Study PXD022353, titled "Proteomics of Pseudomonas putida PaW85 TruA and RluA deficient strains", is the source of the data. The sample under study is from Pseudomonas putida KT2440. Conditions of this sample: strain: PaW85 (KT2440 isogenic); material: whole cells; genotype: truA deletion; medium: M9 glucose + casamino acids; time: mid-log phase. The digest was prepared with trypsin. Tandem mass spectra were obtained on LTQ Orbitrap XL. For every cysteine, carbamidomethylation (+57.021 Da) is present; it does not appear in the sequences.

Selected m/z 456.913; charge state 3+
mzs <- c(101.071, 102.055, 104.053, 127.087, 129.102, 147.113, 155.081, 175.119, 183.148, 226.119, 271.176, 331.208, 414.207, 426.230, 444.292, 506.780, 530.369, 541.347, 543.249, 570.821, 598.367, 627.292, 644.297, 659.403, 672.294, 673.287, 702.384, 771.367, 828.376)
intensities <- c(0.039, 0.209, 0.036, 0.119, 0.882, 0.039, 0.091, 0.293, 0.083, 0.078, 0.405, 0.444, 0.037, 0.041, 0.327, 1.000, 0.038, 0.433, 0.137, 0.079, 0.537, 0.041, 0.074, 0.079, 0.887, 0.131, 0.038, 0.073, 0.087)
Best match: ARADEEVGPIVGR - 99%
Modified residues: none; Chemical formula: C57H97N19O20; Calculated monoisotopic mass: 1367.7157 Da; Share of listed intensity explained: 61%; From protein: Ribosomal RNA small subunit methyltransferase J (rsmJ, Q88MQ7); Species: Pseudomonas putida; Order not shown by the fragments: A1-D4, V11-G12
Matched peaks: 102.055 [E immonium] | 127.087 [internal GP-CO] | 155.081 [internal GP] | 175.119 [y1] | 271.176 [y5 2+] | 331.208 [y3] | 414.207 [b4] | 444.292 [y4] | 541.347 [y5] | 543.249 [b5] | 598.367 [y6] | 644.297 [a6] | 672.294 [b6] | 771.367 [b7] | 828.376 [b8]